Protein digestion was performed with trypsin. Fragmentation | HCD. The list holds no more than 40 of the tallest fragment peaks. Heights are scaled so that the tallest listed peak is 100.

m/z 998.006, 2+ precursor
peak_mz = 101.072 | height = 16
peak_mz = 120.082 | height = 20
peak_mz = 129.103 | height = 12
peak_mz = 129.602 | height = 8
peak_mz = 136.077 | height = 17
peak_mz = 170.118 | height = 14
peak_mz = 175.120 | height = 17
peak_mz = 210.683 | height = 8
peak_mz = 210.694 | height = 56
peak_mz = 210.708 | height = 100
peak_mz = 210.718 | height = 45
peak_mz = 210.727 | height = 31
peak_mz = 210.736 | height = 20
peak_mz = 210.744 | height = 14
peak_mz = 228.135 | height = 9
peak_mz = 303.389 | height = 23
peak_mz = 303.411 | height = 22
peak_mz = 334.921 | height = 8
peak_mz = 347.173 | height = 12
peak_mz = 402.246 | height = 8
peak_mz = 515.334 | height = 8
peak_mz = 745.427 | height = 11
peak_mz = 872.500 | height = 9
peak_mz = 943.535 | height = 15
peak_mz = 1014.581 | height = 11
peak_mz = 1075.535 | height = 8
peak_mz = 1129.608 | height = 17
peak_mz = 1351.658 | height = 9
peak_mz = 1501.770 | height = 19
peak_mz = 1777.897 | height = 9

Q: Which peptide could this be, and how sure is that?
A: FAQFGSDLDAATQQLLNR
Chance of being right: 0.99
Runners-up: none

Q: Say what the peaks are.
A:
101.072,immonium Q
120.082,immonium F
175.120,y1
347.173,b3
402.246,y3
515.334,y4
872.500,y7
943.535,y8
1014.581,y9
1129.608,y10
1501.770,y14